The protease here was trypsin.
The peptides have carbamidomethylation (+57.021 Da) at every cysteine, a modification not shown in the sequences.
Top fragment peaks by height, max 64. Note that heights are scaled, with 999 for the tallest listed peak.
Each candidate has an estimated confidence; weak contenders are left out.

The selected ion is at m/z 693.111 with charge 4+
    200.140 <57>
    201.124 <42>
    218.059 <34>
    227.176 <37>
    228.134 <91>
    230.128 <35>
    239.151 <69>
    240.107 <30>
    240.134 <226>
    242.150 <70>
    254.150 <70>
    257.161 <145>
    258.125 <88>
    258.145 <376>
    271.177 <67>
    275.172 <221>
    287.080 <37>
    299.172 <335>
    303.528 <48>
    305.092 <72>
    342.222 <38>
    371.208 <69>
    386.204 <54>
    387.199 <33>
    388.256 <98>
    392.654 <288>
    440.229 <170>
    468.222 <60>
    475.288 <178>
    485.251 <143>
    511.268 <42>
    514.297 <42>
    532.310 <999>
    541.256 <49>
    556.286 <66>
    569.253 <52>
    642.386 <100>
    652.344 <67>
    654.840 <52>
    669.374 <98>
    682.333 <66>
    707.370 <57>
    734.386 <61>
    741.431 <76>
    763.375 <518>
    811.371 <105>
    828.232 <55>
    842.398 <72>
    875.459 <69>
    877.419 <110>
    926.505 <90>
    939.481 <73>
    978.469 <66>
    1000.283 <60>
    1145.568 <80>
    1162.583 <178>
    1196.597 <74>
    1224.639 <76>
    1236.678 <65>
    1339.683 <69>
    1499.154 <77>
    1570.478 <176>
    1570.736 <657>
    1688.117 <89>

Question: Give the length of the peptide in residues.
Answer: Residues: 25.

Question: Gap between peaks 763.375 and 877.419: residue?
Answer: The step is 114.044; asparagine (N) has residue mass 114.043 and matches it.

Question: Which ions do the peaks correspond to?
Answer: 275.172 is y2 +QK, 388.256 is y3 +L, 475.288 is y4 +S, 532.310 is y5 +G, 763.375 is y7 +AC, 877.419 is y8 +N, 978.469 is y9 +T, 1162.583 is y11 +LA, 299.172 is b3 +ANI, 485.251 is b4 +W, 556.286 is b5 +A, 669.374 is b6 +L, 926.505 is b8 +KE, 257.161 is y2-H2O, 258.145 is y2-NH3, 514.297 is y5-H2O, 1145.568 is y11-NH3, 468.222 is b4-NH3, 652.344 is b6-NH3, 1339.683 is b12-H2O, 271.177 is a3, 200.140 is NI-CO internal, 201.124 is SL internal, 218.059 is GC internal, 227.176 is IL internal, 228.134 is NI internal, 230.128 is WA-CO internal, 242.150 is LQ internal, 258.125 is WA internal, 287.080 is CGS-H2O internal, 305.092 is CGS internal, 371.208 is IWA internal, 386.204 is GSLQ internal

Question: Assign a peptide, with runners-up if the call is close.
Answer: ANIWALKELGCTHILATNACGSLQK (firm)

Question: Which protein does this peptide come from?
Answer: S-methyl-5'-thioadenosine phosphorylase (G4VP86), residues 70 to 94 (not unique: other genes encoding it, 1).